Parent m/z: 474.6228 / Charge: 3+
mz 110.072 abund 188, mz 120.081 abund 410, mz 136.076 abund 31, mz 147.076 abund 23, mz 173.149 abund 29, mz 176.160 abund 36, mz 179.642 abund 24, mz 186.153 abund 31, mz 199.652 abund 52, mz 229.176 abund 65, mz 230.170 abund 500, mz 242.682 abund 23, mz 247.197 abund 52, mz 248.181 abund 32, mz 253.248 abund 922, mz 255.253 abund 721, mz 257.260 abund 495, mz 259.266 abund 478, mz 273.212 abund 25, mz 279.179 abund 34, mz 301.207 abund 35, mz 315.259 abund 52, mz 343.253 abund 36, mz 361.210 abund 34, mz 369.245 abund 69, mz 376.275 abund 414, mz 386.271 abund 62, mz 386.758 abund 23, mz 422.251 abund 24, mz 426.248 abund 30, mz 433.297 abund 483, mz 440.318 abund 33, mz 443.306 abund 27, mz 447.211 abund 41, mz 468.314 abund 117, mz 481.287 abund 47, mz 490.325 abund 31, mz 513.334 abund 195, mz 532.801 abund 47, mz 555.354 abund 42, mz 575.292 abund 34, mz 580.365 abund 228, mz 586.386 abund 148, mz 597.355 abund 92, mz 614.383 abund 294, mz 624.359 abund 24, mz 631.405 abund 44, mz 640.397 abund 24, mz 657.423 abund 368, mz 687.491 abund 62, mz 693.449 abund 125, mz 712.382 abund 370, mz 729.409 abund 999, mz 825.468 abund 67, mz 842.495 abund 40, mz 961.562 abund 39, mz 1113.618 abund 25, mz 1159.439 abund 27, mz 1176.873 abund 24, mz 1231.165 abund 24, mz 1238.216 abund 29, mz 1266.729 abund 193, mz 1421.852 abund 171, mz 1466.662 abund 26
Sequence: (+229.16)-RVEDLFGK(+229.16)
P(correct): 99%
Modified residues: a TMT 6/10/11-plex tag on the N-terminus and a TMT 6/10/11-plex tag on K8
Monoisotopic mass: 1420.8444 Da
Precursor error: +1.5 ppm
Backbone bonds with an ion: 6 of 7
Measured neutral mass: 1420.847 Da
Fragment assignments: 120.081 = imm. F, 230.170 = intact tag, 376.275 = y1, 386.271 = b1, 433.297 = y2, 468.314 = b2-NH3, 580.365 = y3, 586.386 = a3, 597.355 = b3-NH3, 614.383 = b3, 693.449 = y4, 712.382 = b4-NH3, 729.409 = b4, 825.468 = b5-NH3, 842.495 = b5, 1421.852 = p

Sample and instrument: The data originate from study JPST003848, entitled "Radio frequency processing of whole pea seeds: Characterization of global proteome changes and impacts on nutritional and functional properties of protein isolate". This sample is of Lathyrus oleraceus subsp. oleraceus origin. The sample: material: seed protein isolate. Peptides were produced with trypsin as the protease. Instrument used: Q Exactive.